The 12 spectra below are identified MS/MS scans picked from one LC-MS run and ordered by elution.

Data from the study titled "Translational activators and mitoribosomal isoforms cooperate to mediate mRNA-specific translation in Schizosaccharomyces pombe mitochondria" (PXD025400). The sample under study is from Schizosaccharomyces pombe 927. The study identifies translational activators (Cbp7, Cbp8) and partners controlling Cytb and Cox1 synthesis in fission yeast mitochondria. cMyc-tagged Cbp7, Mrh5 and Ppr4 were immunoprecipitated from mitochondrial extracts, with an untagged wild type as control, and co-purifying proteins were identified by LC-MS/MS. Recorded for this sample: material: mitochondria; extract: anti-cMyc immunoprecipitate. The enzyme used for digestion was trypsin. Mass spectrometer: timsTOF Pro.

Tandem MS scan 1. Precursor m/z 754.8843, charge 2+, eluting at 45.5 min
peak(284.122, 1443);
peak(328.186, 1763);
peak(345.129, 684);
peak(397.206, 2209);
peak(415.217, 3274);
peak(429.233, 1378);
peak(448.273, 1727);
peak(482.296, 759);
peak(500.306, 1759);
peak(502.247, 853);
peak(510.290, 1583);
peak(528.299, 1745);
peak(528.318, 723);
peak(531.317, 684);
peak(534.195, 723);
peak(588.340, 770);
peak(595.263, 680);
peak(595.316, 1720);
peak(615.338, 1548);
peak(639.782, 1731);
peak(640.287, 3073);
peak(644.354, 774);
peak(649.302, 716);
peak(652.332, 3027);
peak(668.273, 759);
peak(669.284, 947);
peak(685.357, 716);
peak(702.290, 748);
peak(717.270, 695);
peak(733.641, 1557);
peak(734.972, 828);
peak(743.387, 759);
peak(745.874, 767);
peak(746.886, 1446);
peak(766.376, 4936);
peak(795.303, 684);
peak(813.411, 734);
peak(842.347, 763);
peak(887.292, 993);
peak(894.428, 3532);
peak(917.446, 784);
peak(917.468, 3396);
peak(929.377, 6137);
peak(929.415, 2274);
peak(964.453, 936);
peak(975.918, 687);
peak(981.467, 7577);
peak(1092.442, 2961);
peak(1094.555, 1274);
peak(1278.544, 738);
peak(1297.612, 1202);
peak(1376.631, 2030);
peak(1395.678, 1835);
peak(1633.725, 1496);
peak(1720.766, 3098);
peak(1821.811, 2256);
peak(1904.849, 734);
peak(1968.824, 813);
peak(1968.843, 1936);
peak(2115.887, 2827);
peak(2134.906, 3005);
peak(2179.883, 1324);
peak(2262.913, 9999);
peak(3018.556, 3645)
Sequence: IVDSLSQNGM(+15.99)TVTK - 99%
Modifications: oxidation on M10 | Chemical formula: C62H109N17O24S | Share of listed intensity explained: 41% | Cleavages seen: 9 of 13 | Protein match: Glycerol dehydrogenase 1 (gld1, O13702) | Residues: 110-123
Peak assignments: {"328.186": "b3", "397.206": "b4-H2O", "415.217": "b4", "448.273": "y4", "500.306": "a5", "510.290": "b5-H2O", "528.299": "b5", "595.316": "y5", "615.338": "b6", "640.287": "y12-NH3++", "652.332": "y6", "743.387": "b7", "745.874": "p-H2O++", "766.376": "y7", "894.428": "y8", "917.468": "y9-CH4SO", "964.453": "y9-NH3", "981.467": "y9", "1094.555": "y10", "1395.678": "y13"}

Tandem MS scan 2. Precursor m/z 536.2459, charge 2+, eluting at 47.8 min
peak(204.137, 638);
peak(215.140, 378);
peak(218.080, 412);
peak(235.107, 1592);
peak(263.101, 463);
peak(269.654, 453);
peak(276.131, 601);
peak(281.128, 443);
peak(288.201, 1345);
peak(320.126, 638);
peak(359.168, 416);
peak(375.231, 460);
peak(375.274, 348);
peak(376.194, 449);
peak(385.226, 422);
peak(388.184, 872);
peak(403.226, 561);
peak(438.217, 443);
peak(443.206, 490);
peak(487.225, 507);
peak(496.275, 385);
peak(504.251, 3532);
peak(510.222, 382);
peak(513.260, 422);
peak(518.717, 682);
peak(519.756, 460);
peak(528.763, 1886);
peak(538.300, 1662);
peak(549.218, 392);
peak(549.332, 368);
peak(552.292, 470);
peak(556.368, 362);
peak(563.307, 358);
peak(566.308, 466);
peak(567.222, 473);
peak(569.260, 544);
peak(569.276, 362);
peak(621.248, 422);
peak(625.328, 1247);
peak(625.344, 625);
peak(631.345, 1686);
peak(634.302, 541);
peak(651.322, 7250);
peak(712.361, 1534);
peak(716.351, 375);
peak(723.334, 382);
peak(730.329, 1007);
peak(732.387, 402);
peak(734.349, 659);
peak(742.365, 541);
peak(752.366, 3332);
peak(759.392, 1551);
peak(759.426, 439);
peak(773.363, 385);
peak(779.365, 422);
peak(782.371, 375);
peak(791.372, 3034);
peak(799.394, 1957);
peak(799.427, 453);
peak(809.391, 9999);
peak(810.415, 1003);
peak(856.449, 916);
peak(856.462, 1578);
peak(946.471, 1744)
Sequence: DFGTFQNSR - 99%
Modifications: none | Chemical formula: C46H66N14O16 | Share of listed intensity explained: 47% | Cleavages seen: 5 of 8 | Protein match: Meiotically up-regulated gene 99 protein, mitochondrial (mug99, Q9P6M7) | Residues: 375-383
Peak assignments: {"235.107": "a2", "263.101": "b2", "320.126": "b3", "359.168": "y3-NH3", "376.194": "y3", "487.225": "y4-NH3", "504.251": "y4", "634.302": "y5-NH3", "651.322": "y5", "734.349": "y6-H2O", "752.366": "y6", "791.372": "y7-H2O", "809.391": "y7"}

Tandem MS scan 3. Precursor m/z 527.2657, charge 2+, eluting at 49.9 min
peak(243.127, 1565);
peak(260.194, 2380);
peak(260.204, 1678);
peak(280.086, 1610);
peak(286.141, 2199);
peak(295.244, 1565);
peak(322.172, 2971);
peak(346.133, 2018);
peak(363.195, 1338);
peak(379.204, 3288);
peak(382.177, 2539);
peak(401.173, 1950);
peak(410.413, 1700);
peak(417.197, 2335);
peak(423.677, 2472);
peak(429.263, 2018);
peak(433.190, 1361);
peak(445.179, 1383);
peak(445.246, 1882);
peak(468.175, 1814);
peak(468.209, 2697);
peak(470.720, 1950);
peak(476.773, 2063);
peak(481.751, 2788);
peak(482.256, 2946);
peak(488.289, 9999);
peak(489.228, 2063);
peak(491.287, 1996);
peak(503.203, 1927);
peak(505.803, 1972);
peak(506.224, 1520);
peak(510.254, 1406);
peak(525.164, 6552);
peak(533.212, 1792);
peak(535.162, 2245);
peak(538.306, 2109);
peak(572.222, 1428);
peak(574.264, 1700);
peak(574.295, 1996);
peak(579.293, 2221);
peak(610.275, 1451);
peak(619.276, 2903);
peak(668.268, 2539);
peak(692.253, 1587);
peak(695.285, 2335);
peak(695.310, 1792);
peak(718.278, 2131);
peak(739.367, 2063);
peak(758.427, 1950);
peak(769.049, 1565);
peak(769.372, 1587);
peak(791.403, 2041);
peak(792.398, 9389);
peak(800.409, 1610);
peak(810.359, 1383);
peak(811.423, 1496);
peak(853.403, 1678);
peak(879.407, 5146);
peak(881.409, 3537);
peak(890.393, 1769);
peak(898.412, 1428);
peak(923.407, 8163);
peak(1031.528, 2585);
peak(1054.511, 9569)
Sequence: VYSTDPMLK - 90%
Modifications: none | Chemical formula: C47H76N10O15S | Share of listed intensity explained: 11% | Cleavages seen: 3 of 8 | Protein match: Uncharacterized protein C12B10.02c (SPAC12B10.02c, Q10436) | Residues: 185-193
Peak assignments: {"260.194": "y2", "322.172": "a3", "488.289": "y4", "791.403": "y7"}

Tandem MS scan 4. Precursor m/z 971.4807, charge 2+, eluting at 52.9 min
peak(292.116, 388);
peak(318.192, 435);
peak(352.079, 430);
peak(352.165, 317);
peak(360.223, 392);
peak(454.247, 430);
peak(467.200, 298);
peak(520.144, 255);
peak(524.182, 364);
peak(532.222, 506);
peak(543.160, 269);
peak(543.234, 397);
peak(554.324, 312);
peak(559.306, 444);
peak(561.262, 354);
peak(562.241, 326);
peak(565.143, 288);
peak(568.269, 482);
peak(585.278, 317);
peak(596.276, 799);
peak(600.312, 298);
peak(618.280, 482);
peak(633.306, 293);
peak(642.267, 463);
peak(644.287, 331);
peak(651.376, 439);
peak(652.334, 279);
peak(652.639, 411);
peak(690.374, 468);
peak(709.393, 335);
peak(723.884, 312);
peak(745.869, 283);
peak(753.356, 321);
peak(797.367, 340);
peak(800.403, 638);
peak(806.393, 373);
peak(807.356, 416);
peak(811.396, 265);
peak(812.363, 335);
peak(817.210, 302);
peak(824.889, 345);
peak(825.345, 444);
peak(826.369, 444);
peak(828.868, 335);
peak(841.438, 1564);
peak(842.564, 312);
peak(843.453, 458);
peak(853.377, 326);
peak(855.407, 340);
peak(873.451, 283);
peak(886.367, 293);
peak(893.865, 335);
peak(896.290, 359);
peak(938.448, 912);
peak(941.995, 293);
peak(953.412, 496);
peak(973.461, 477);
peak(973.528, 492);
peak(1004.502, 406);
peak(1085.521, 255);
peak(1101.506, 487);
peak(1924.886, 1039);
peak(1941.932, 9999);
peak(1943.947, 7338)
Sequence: SKTEDTYLYPANSPEVK - 90%
Modifications: none | Chemical formula: C86H132N20O31 | Share of listed intensity explained: 35% | Cleavages seen: 3 of 16 | Protein match: Uncharacterized protein C115.02c (SPBC115.02c, O42895) | Residues: 271-287
Peak assignments: {"543.234": "b5-H2O", "559.306": "y5", "644.287": "b6-H2O", "807.356": "b7-H2O", "841.438": "y8", "938.448": "b8", "1004.502": "y9", "1101.506": "b9", "1941.932": "p"}

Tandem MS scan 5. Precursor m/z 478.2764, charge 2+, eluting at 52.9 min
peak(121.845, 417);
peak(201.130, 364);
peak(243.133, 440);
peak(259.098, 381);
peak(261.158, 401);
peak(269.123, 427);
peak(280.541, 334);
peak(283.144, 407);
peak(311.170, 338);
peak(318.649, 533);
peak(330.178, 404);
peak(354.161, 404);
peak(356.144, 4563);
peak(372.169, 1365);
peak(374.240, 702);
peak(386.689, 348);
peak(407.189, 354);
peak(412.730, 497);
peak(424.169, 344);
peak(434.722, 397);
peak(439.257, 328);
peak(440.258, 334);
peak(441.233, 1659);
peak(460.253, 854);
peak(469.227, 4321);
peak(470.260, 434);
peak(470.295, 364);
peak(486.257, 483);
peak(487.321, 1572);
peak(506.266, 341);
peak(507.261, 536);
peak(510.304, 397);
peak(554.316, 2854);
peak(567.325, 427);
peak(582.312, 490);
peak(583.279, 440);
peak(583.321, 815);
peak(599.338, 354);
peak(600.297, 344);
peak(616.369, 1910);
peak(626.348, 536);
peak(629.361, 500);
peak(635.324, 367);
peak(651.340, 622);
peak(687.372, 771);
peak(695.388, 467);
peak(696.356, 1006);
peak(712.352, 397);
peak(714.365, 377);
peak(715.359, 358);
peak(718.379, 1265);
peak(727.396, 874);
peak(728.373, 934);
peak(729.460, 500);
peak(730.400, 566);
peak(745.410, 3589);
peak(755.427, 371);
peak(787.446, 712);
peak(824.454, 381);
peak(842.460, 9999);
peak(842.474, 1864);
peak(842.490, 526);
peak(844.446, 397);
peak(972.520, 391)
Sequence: IPEELLNK - 99%
Modifications: none | Chemical formula: C43H74N10O14 | Share of listed intensity explained: 63% | Cleavages seen: 6 of 7 | Protein match: Small ribosomal subunit protein mS29 (rsm23, O59677) | Residues: 141-148
Peak assignments: {"243.133": "int EL", "261.158": "y2", "356.144": "int PEE", "374.240": "y3", "412.730": "y7-H2O++", "441.233": "a4", "469.227": "b4", "470.260": "int ELLN", "470.295": "y4-NH3", "487.321": "y4", "554.316": "a5", "582.312": "b5", "599.338": "y5-NH3", "616.369": "y5", "695.388": "b6", "696.356": "int PEELLN", "727.396": "y6-H2O", "728.373": "y6-NH3", "745.410": "y6", "824.454": "y7-H2O", "842.460": "y7"}

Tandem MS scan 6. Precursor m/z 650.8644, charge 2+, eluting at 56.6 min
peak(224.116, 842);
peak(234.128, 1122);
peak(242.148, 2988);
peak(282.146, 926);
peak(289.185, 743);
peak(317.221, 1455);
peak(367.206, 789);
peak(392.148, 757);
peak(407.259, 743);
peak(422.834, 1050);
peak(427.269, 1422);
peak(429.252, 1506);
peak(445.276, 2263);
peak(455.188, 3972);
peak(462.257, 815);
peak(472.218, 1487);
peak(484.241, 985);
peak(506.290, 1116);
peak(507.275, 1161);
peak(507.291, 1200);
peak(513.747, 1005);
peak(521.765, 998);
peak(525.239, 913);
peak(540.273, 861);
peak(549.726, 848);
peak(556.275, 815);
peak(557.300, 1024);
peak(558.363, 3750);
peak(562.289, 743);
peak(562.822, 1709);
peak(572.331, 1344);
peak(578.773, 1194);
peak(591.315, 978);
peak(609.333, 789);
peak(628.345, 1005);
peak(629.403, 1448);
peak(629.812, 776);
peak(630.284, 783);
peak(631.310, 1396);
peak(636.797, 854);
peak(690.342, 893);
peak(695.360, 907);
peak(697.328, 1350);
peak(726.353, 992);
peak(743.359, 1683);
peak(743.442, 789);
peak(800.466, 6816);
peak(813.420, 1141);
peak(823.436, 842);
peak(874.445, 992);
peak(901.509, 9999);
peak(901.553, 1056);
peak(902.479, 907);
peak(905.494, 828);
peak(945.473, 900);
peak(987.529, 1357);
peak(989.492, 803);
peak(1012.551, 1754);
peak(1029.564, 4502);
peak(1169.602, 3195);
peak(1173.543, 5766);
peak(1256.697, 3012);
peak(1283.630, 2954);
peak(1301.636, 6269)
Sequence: SAIQTGNALQGLK - 99%
Modifications: none | Chemical formula: C55H97N17O19 | Share of listed intensity explained: 38% | Cleavages seen: 8 of 12 | Protein match: Actin-related protein 2/3 complex subunit 5 (arc5, Q10316) | Residues: 45-57
Peak assignments: {"317.221": "y3", "427.269": "y4-H2O", "445.276": "y4", "484.241": "b5-NH3", "506.290": "y10-H2O++", "540.273": "b6-H2O", "558.363": "y5", "562.822": "y11-H2O++", "629.403": "y6", "726.353": "b8-NH3", "743.359": "b8", "743.442": "y7", "800.466": "y8", "901.509": "y9", "1012.551": "y10-NH3", "1029.564": "y10"}

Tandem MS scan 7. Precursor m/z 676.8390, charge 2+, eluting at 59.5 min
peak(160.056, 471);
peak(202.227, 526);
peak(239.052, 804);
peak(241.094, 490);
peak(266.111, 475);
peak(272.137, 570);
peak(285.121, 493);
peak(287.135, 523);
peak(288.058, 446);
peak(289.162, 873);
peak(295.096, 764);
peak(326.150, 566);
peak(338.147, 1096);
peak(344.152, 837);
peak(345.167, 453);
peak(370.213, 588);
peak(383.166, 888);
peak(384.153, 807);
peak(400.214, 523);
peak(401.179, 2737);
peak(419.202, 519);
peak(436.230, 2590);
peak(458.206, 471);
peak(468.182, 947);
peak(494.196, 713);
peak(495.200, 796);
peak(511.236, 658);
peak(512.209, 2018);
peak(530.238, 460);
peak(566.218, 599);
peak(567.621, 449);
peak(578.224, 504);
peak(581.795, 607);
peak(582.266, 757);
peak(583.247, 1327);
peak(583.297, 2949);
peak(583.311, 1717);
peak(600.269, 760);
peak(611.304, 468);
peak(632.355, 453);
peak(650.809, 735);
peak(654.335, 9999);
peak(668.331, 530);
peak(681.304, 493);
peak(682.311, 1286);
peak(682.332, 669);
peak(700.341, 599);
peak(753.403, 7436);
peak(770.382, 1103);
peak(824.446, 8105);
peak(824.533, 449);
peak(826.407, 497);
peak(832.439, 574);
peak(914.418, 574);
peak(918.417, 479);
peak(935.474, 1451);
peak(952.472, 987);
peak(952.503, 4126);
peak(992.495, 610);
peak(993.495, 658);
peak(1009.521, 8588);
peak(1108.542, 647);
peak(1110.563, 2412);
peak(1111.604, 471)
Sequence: AGNTGQAVAFFNR - 99%
Modifications: none | Chemical formula: C59H89N19O18 | Share of listed intensity explained: 74% | Cleavages seen: 9 of 12 | Protein match: ATP-dependent RNA helicase ded1 (ded1, O13370) | Residues: 524-536
Peak assignments: {"272.137": "y2-NH3", "287.135": "int TGQ", "289.162": "y2", "326.150": "b4-H2O", "344.152": "b4", "383.166": "b5-H2O", "384.153": "b5-NH3", "401.179": "b5", "419.202": "y3-NH3", "436.230": "y3", "512.209": "b6-NH3", "582.266": "b7-H2O", "583.247": "b7-NH3", "583.297": "y4", "600.269": "b7", "654.335": "y5", "668.331": "p-NH3++", "682.311": "b8-NH3", "753.403": "y6", "770.382": "b9", "824.446": "y7", "935.474": "y8-NH3", "952.503": "y8", "992.495": "y9-NH3", "993.495": "y9-NH3 13C", "1009.521": "y9", "1110.563": "y10"}

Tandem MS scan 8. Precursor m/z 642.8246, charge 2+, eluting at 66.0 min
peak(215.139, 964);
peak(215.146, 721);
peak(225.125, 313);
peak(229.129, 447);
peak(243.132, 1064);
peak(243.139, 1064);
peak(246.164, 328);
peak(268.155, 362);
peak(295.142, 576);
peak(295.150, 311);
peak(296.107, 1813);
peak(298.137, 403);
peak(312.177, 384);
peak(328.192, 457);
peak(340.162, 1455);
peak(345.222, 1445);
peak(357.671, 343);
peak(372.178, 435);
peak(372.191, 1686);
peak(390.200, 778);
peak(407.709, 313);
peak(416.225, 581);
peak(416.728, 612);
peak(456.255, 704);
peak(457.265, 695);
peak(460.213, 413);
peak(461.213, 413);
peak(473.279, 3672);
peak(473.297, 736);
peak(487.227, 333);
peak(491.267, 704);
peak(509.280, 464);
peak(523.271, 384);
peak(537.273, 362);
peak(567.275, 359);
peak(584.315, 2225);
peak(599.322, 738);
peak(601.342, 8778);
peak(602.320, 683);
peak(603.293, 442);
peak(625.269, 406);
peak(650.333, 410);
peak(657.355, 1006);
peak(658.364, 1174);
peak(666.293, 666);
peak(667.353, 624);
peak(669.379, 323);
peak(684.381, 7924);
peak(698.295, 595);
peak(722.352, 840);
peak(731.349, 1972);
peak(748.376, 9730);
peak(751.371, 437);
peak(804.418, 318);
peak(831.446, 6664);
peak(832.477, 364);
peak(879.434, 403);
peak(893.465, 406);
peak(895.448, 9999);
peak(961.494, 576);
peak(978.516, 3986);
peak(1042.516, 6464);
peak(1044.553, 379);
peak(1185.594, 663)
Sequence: ELFFM(+15.99)QQVAR - 99%
Modifications: oxidation on M5 | Chemical formula: C58H89N15O16S | Share of listed intensity explained: 74% | Cleavages seen: 6 of 9 | Protein match: Mitochondrial import receptor subunit tom20 (tom20, O14225) | Residues: 82-91
Peak assignments: {"215.139": "a2", "225.125": "b2-H2O", "229.129": "y2-NH3", "243.132": "b2", "295.142": "int FF", "328.192": "y3-NH3", "345.222": "y3", "372.191": "b3-H2O", "390.200": "b3", "456.255": "y4-NH3", "473.279": "y4", "537.273": "b4", "584.315": "y5-NH3", "601.342": "y5", "666.293": "b5-H2O", "684.381": "y6-CH4SO", "731.349": "y6-NH3", "748.376": "y6", "831.446": "y7-CH4SO", "895.448": "y7", "978.516": "y8-CH4SO", "1042.516": "y8"}

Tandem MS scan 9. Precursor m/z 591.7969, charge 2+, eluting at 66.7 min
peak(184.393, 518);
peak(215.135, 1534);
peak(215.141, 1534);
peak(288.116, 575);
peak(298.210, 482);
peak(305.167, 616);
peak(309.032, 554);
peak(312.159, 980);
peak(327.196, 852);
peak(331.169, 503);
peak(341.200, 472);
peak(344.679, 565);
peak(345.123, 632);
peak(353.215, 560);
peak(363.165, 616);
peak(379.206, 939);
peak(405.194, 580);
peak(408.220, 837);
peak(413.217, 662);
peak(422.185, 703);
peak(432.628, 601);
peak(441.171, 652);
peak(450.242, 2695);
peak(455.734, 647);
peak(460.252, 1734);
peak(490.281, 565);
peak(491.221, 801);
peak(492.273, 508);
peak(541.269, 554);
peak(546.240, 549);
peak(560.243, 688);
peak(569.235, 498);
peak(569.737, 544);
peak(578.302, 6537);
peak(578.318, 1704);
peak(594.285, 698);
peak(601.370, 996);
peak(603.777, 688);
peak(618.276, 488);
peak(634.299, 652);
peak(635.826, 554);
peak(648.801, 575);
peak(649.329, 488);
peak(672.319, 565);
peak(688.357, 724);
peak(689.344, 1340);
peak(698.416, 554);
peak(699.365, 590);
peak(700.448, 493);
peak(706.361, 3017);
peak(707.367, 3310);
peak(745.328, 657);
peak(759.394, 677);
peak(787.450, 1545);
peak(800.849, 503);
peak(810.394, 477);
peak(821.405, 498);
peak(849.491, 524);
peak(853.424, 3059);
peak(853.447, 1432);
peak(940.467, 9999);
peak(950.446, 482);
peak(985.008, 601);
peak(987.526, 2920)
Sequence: EISFQQAFGR - 99%
Modifications: none | Chemical formula: C53H79N15O16 | Share of listed intensity explained: 43% | Cleavages seen: 6 of 9 | Protein match: Serine/threonine-protein kinase tor2 (tor2, Q9Y7K2) | Residues: 1869-1878
Peak assignments: {"215.141": "a2", "312.159": "b3-H2O", "363.165": "int SFQ", "379.206": "y3", "450.242": "y4", "491.221": "int SFQQ", "578.302": "y5", "689.344": "y6-NH3", "706.361": "y6", "853.424": "y7", "940.467": "y8"}

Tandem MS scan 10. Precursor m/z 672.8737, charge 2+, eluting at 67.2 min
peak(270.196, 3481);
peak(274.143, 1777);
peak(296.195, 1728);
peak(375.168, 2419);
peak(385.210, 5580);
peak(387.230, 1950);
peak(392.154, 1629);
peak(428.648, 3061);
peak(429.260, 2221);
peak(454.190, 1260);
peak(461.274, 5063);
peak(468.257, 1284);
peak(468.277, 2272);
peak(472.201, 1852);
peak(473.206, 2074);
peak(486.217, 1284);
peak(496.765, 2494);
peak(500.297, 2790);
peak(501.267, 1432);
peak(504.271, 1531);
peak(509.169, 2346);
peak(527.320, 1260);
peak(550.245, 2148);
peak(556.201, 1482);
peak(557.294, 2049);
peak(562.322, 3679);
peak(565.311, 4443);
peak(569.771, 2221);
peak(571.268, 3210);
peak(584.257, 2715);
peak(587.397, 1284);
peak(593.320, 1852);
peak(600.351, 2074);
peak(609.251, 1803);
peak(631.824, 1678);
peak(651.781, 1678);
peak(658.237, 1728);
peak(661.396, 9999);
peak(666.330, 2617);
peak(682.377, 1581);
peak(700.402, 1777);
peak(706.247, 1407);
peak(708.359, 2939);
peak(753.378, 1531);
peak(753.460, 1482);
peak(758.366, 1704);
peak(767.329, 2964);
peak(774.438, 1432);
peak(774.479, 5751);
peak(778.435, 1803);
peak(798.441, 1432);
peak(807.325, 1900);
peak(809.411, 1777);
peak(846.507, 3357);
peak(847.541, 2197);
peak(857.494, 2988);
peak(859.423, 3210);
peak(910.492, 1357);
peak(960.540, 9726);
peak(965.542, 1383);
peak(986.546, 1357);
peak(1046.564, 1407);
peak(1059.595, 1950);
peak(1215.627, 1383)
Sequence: GEVVDAIVTTVNK - 99%
Modifications: none | Chemical formula: C58H101N15O21 | Share of listed intensity explained: 29% | Cleavages seen: 6 of 12 | Protein match: DNA-directed RNA polymerase II subunit rpb7 (rpb7, O14459) | Residues: 85-97
Peak assignments: {"385.210": "b4", "461.274": "y4", "562.322": "y5", "571.268": "b6", "661.396": "y6", "774.479": "y7", "960.540": "y9", "1059.595": "y10"}

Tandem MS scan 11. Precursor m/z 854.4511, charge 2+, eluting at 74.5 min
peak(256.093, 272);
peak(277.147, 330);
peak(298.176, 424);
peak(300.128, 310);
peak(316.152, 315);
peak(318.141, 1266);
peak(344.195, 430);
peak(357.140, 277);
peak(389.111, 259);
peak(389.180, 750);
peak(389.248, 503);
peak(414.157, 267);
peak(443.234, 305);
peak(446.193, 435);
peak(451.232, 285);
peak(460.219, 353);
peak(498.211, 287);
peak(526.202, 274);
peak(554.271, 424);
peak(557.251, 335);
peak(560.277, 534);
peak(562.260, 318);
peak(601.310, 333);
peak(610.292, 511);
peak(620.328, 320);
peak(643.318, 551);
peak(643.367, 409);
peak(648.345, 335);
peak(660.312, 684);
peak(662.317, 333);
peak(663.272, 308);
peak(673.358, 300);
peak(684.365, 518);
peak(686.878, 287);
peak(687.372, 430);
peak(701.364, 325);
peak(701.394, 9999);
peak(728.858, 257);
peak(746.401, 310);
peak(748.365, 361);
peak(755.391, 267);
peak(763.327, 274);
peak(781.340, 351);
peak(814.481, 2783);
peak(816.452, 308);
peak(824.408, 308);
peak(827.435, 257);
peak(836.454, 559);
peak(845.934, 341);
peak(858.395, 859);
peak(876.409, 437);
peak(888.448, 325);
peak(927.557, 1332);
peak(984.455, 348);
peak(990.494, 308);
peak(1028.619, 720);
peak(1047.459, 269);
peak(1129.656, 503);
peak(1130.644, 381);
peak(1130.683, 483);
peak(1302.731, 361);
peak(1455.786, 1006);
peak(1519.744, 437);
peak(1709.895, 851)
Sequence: FSTADGTTLLPNTTLR - 90%
Modifications: none | Chemical formula: C74H122N20O26 | Share of listed intensity explained: 53% | Cleavages seen: 7 of 15 | Protein match: Putative enoyl reductase C646.07c (SPBC646.07c, O94511) | Residues: 47-62
Peak assignments: {"318.141": "b3-H2O", "389.180": "b4-H2O", "389.248": "y3", "684.365": "y6-NH3", "686.878": "y13++", "701.394": "y6", "763.327": "b8-H2O", "781.340": "b8", "814.481": "y7", "845.934": "p-NH3++", "876.409": "b9-H2O", "927.557": "y8", "1028.619": "y9", "1129.656": "y10", "1455.786": "y14-H2O"}

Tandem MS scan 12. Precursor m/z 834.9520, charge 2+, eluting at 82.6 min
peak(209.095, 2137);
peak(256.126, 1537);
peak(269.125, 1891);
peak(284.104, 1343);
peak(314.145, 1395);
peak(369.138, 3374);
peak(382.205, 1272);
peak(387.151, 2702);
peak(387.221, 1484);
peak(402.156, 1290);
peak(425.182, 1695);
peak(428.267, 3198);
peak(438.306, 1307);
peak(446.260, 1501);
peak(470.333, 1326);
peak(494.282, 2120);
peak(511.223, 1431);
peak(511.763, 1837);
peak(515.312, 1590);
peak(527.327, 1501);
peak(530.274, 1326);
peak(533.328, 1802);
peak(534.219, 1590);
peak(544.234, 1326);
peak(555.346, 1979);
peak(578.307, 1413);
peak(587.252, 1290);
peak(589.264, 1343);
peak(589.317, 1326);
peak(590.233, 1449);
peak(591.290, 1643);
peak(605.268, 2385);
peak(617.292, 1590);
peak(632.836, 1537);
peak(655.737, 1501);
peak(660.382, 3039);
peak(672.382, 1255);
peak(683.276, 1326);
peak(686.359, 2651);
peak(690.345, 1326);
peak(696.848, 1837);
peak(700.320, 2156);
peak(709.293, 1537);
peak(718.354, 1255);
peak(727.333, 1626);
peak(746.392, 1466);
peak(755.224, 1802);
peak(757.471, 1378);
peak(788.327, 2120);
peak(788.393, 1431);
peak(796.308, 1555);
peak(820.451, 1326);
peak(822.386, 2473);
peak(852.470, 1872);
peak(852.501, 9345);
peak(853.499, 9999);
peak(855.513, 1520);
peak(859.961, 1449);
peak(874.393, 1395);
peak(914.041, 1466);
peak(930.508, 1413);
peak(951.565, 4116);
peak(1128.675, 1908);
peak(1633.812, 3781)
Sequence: AFEQEIVPVEVPVGR - 90%
Modifications: none | Chemical formula: C76H121N19O23 | Share of listed intensity explained: 27% | Cleavages seen: 5 of 14 | Protein match: Acetyl-CoA acetyltransferase (erg10, Q9UQW6) | Residues: 196-210
Peak assignments: {"428.267": "y4", "527.327": "y5", "587.252": "b5-H2O", "605.268": "b5", "700.320": "b6-H2O", "718.354": "b6", "852.501": "y8", "853.499": "y8 13C", "951.565": "y9"}